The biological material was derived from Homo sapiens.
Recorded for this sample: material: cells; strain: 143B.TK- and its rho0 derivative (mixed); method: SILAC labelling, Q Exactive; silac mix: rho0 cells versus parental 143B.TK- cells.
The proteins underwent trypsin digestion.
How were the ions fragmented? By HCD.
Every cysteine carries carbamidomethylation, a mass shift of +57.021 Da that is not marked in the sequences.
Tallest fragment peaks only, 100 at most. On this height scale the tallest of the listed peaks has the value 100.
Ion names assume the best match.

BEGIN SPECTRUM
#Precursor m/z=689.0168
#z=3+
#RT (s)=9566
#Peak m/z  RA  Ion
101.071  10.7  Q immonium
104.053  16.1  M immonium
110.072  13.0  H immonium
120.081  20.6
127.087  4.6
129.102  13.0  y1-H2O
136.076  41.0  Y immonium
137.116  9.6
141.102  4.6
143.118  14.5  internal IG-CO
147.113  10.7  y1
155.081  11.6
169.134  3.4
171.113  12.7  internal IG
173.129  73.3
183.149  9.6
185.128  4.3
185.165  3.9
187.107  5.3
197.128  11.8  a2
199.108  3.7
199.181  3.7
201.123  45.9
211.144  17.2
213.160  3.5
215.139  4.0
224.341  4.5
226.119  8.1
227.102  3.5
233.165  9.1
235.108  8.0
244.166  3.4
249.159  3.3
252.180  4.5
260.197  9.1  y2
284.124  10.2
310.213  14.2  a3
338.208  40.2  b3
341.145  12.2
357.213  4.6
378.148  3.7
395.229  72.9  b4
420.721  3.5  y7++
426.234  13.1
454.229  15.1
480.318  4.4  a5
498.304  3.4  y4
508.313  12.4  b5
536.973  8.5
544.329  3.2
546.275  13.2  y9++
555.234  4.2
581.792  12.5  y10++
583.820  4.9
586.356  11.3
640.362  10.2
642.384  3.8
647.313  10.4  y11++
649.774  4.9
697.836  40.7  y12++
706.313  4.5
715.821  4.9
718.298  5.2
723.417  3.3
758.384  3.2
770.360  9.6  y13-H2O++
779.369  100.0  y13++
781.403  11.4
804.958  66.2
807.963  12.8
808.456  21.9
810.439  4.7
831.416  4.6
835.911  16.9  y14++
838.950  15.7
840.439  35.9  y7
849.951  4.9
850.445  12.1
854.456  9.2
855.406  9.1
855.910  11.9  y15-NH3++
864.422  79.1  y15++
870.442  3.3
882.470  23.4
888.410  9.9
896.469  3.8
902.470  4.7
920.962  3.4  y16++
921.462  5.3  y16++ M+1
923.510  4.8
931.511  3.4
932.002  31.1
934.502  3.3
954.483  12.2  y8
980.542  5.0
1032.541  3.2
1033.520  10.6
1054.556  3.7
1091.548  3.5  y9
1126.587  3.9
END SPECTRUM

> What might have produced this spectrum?
  [Gln->pyro-Glu]-QLIGLYTMAHNPNMTHLK, probability 99%